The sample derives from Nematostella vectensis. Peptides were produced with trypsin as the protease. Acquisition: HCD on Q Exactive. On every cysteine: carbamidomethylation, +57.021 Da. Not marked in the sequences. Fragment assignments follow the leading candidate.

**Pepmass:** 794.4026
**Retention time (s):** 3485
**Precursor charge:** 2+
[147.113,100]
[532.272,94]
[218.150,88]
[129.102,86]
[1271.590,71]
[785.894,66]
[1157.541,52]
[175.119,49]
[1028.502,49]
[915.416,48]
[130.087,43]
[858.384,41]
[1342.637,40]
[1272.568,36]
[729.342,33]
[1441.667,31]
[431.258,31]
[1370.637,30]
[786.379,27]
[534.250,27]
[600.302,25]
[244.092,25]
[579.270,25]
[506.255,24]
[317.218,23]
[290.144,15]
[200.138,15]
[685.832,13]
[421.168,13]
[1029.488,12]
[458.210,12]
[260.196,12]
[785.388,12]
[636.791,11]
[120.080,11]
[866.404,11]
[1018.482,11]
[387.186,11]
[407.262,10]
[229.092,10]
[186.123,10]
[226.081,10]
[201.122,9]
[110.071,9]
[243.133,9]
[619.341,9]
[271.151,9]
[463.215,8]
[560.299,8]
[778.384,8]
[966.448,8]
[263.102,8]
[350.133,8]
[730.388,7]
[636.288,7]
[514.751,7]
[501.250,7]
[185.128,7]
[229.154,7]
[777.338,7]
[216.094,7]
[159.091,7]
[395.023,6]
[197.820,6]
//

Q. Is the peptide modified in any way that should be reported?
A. Negative.

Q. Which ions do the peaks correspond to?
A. {"y1 +K": 147.113, "y2 +A": 218.150, "y3 +V": 317.218, "y4 +N": 431.258, "y5 +E": 560.299, "b2 +NR": 271.151, "b4 +ET": 501.250, "b5 +V": 600.302, "b6 +E": 729.342, "b7 +E": 858.384, "b8 +G": 915.416, "b8++": 458.210, "b9 +L": 1028.502, "b9++": 514.751, "b10 +E": 1157.541, "b10++": 579.270, "b11 +N": 1271.590, "b11++": 636.288, "b12 +V": 1370.637, "b12++": 685.832, "b13 +A": 1441.667, "y1-H2O": 129.102, "y1-NH3": 130.087, "y2-H2O": 200.138, "y2-NH3": 201.122, "parent-H2O++": 785.388, "parent-NH3++": 785.894, "int. EN-H2O": 226.081, "int. LE": 243.133, "int. EN": 244.092, "b11++ isotope": 636.791}

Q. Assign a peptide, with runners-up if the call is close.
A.
- NRETVEEGLENVAK [confident]

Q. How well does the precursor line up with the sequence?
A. m/z (calc) = 794.4023; error = +0.4 ppm.

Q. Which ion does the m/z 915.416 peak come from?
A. Identity of m/z 915.416: b8 - the first 8 residues (NRETVEEG), charge 1+.

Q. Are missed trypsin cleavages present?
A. 1 found, after R2.

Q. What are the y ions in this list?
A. y1, y2, y3, y4 and y5.